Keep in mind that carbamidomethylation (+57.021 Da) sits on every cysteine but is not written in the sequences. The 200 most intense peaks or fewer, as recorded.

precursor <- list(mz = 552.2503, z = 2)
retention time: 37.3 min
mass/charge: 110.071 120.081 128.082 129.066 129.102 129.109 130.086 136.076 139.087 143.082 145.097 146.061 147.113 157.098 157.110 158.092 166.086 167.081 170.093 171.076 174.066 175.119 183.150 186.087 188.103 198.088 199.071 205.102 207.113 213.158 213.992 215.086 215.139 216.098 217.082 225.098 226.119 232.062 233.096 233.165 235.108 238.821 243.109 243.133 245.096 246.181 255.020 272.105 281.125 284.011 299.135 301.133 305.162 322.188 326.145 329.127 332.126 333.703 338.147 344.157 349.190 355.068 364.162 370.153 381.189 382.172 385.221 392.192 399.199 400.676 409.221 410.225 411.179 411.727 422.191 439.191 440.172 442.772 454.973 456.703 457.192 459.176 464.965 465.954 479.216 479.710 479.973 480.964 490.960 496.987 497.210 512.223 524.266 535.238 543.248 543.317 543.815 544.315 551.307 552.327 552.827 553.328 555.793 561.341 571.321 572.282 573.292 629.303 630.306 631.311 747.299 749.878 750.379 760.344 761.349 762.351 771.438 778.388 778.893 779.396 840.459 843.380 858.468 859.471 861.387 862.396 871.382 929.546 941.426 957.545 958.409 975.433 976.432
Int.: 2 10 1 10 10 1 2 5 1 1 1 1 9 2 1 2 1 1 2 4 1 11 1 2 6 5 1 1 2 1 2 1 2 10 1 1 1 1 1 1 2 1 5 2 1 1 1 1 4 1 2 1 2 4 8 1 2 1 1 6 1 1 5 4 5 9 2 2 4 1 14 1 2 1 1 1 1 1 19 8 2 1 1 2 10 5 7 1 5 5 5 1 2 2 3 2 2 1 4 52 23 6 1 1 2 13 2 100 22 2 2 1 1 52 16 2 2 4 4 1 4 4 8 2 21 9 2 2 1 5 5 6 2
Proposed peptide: GANTMGYSFR
How sure: 99%
Mods: none | Mass error: -0.5 ppm | Matched intensity: 56% | Bonds covered: 8 of 9 | Protein: Fibroblast growth factor receptor-like 1 (FGFRL1, Q8N441) | Stretches of unproven order: G1-A2
Fragment ions: 120.081 -> imm F, 129.066 -> b2, 136.076 -> imm Y, 157.110 -> y1-H2O, 158.092 -> y1-NH3, 175.119 -> y1, 186.087 -> int(AN), 188.103 -> int(NT-CO), 198.088 -> int(NT-H2O), 205.102 -> int(TM-CO), 207.113 -> int(SF-CO), 215.086 -> int(TM-H2O), 216.098 -> int(NT), 225.098 -> b3-H2O, 233.096 -> int(TM), 235.108 -> int(SF), 243.109 -> b3, 305.162 -> y2-NH3, 322.188 -> y2, 326.145 -> b4-H2O, 344.157 -> b4, 392.192 -> y3-NH3, 409.221 -> y3, 410.225 -> y3 M+1, 422.191 -> y7-H2O(2+), 479.216 -> y8-H2O(2+), 479.710 -> y8-NH3(2+), 543.248 -> p-H2O(2+), 572.282 -> y4, 629.303 -> y5, 630.306 -> y5 M+1, 631.311 -> y5 M+2, 760.344 -> y6, 761.349 -> y6 M+1, 762.351 -> y6 M+2, 843.380 -> y7-H2O, 861.387 -> y7, 862.396 -> y7 M+1, 958.409 -> y8-NH3, 975.433 -> y8, 976.432 -> y8 M+1

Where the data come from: The sample comes from Homo sapiens. The fragments were produced by HCD.